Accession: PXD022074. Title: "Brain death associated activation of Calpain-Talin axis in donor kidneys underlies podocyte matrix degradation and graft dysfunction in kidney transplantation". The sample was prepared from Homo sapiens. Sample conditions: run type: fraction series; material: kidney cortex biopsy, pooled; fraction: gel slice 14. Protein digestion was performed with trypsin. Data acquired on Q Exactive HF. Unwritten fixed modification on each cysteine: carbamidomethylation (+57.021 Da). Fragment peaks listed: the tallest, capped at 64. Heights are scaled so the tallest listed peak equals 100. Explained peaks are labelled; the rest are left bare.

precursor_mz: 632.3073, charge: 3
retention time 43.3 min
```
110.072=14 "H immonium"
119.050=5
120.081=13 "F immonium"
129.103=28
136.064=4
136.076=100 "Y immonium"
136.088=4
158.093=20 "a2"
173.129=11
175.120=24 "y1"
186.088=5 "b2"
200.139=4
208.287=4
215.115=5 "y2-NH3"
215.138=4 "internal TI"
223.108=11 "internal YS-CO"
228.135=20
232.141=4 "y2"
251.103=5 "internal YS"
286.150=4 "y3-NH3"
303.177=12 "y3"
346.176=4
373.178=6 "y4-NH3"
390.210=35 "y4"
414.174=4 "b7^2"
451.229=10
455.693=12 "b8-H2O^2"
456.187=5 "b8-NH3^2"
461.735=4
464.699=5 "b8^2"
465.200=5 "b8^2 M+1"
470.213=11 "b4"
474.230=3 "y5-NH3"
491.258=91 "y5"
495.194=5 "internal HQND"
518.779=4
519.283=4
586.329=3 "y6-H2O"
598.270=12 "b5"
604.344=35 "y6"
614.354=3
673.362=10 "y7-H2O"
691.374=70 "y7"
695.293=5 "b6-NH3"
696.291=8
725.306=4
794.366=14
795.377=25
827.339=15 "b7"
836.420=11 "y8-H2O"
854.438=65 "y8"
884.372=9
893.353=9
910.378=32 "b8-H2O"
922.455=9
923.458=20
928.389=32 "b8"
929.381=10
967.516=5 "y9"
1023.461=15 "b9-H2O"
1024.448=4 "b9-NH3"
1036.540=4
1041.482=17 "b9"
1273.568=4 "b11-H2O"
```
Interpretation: NAFHQNDTIYSLTSAGR (confidence 0.99)
Chemical formula: C81H123N25O28; Calculated mass: 1893.8969 Da; Bond coverage: 13 of 16; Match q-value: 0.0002; Protein's organism: Homo sapiens; Precursor neutral mass: 1893.900 Da; Residues the ladder does not order: N1-A2, F3-H4, N6-D7